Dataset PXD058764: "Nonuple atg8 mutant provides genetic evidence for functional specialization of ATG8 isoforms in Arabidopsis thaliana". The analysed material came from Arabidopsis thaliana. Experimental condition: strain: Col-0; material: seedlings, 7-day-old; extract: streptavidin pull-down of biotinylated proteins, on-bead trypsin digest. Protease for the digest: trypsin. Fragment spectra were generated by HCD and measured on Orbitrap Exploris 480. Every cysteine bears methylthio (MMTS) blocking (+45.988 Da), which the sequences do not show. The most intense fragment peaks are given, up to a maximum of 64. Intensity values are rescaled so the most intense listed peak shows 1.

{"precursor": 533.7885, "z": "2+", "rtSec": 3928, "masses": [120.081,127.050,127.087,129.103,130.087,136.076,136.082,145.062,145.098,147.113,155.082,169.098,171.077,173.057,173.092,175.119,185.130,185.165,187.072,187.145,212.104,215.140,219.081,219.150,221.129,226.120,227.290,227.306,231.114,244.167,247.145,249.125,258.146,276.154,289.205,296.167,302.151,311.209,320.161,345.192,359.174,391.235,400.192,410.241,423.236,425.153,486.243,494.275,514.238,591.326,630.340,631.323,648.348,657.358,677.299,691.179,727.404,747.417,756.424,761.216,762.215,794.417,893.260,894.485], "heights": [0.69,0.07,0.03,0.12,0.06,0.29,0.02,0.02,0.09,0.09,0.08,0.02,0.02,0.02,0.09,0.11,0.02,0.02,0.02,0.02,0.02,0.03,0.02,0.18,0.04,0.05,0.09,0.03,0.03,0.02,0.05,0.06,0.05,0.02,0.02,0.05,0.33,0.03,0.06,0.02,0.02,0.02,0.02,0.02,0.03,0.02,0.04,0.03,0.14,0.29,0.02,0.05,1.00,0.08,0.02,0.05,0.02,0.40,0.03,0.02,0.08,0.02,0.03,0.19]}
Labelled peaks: 175.119 is y1+ +R, 423.236 is y3+ +FT, 494.275 is y4+ +A, 591.326 is y5+ +P, 296.167 is y5++, 648.348 is y6+ +G, 747.417 is y7+ +V, 894.485 is y8+ +F, 173.092 is b2+ +AT, 320.161 is b3+ +F, 630.340 is y6-H2O+, 631.323 is y6-NH3+, 155.082 is b2-H2O+, 302.151 is b3-H2O+, 145.098 is a2+, 169.098 is int. PA, 219.150 is int. FV-CO, 221.129 is int. TF-CO, 226.120 is int. GPA, 231.114 is int. TF-H2O, 247.145 is int. FV, 249.125 is int. TF, 120.081 is Imm-F
Peptide matches:
1) ATFVGPAFTR 99%
Calculated monoisotopic mass: 1065.5607 Da | Precursor error: +1.6 ppm | Backbone bonds with an ion: 7 of 9 | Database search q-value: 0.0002 | Stretches of unproven order: A1-T2, F8-T9